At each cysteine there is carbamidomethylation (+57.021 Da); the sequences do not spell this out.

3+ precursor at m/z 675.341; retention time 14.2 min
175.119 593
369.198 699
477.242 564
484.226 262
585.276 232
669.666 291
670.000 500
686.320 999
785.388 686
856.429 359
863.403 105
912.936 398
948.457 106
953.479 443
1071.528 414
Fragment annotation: {"175.119": "y1", "369.198": "y3", "484.226": "y4", "585.276": "y5", "686.320": "y6", "785.388": "y7", "856.429": "y8", "953.479": "y9", "477.242": "y9 2+", "863.403": "y16 2+", "912.936": "y17 2+", "948.457": "y18 2+", "1071.528": "b10", "669.666": "p-NH3 3+", "670.000": "p-NH3 3+ isotope"}
Proposed sequence: KAVEEAAKDEPAVTTDGHR
ID confidence: almost certain, 99%
PTMs: none
Formula: C84H138N26O32
Calculated mass: 2022.9970 Da
Explained intensity: 100%
Backbone bonds with an ion: 11 of 18
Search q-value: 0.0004

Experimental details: Sample details: organism: Homo sapiens; material: dental calculus (ancient). Digest: trypsin. The instrument was Q Exactive HF.